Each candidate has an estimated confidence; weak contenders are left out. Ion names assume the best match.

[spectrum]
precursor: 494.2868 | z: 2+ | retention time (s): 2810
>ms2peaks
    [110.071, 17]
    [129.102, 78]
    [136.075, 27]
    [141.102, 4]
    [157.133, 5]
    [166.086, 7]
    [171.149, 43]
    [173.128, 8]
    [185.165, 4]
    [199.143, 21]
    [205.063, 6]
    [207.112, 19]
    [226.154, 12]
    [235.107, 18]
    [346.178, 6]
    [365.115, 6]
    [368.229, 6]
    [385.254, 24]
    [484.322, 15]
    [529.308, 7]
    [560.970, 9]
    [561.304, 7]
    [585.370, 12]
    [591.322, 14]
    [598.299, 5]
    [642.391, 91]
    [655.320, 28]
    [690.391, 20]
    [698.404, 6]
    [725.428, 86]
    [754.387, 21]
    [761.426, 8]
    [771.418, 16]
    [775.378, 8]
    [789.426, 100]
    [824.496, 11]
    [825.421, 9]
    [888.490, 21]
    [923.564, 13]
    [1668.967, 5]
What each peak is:
y3: 385.254
y4: 484.322
y5: 585.370
y6: 642.391
y7: 789.426
y8: 888.490
b2: 199.143
b3: 346.178
y3-17: 368.229
y7-64: 725.428
y7-18: 771.418
y8-64: 824.496
a2: 171.149
int M[+15.9949]G: 205.063
Interpretation: VVM[+15.9949]GTVPRL (0.99)
Chemical formula: C43H78N12O12S
Calculated mass: 986.5583 Da
Precursor error: +0.8 ppm
Matched intensity: 56%
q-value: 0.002

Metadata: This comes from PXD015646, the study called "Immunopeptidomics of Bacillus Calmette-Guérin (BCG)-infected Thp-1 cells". The sample: organism: Homo sapiens infected with Mycobacterium bovis BCG; strain: THP-1; material: macrophage-like cells (PMA-differentiated); treatment: infection with BCG-GFP; extract: HLA class I-bound peptides (W6/32 immunoprecipitation); fraction: pooled even HPLC fractions. The peptides were measured without protease digestion. The experiment used Orbitrap Fusion Lumos as its mass spectrometer.